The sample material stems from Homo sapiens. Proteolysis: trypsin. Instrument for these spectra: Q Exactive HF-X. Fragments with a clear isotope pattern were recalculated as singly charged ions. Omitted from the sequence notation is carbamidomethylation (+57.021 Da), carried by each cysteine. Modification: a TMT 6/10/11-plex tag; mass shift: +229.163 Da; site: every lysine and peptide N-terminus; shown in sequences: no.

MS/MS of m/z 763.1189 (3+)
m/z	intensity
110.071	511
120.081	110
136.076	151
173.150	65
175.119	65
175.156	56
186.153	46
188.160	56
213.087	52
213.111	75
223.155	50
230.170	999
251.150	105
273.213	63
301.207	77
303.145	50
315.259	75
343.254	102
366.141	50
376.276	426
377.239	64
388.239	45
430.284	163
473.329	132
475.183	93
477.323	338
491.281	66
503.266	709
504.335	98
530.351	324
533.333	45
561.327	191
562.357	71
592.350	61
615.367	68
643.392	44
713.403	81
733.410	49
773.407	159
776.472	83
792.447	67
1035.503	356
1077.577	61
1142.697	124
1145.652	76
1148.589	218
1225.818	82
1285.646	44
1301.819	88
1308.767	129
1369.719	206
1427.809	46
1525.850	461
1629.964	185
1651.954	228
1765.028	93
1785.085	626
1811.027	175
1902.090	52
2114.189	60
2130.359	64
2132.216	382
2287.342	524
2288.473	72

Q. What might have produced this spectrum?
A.
  ASDPILYRPVAVALDTK | 0.99

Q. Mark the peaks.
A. 230.17 (cleaved tag) | 503.27 (b3) | 1785.09 (y14) | 2287.34 (p) | 376.28 (y1) | 477.32 (y2) | 1811.03 (b15) | 136.08 (immonium Y) | 1142.70 (y9) | 776.47 (y5) | 713.40 (b5) | 301.21 (b1) | 1145.65 (b8) | 273.21 (a1) | 592.35 (y3) | 388.24 (b2) | 643.39 (PILYR internal)

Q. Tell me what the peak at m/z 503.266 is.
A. You are looking at b3 at m/z 503.266, which corresponds to the first 3 residues (ASD), charge 1+.